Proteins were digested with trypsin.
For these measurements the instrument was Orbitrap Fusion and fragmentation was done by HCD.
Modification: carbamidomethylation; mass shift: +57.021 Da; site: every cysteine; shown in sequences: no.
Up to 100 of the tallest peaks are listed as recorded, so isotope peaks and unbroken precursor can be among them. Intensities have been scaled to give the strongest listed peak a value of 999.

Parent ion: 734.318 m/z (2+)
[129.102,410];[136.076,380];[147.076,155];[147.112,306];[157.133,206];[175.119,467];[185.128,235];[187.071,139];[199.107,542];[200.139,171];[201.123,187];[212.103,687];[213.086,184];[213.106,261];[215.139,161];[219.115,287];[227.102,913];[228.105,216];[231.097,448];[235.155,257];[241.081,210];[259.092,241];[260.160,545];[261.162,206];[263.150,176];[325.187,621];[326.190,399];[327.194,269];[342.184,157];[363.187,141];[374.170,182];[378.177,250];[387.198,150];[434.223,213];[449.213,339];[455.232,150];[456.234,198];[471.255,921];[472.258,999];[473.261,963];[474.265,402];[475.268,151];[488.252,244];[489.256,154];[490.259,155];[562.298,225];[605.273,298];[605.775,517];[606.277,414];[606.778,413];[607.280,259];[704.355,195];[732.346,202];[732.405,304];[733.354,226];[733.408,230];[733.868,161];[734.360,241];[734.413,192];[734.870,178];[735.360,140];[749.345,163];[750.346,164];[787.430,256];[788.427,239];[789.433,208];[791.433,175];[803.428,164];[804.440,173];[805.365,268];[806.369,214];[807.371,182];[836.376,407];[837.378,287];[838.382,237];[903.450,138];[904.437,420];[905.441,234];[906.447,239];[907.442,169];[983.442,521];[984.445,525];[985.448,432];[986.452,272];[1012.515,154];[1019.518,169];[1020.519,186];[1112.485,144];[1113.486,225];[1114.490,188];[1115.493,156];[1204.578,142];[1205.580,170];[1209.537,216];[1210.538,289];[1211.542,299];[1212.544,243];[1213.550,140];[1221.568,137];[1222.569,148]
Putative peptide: EEPEFSWEATDK (very high)
Calculated mass: 1466.6202 Da
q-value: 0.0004
Stretches of unproven order: W7-E8, T10-D11
Annotation:
ion	m/z
y8 isotope	984.445
y8	983.442
a2	231.097
y8 2nd isotope	985.448
y1-H2O	129.102
y7	836.376
y1	147.112
y10 2nd isotope	1211.542
y10++	605.273
y10 isotope	1210.538
y7 isotope	837.378
y8 3rd isotope	986.452
y10 3rd isotope	1212.544
b2	259.092
y7 2nd isotope	838.382
y10	1209.537
y4	434.223
b2-H2O	241.081
y6	749.345
y9	1112.485
y3	363.187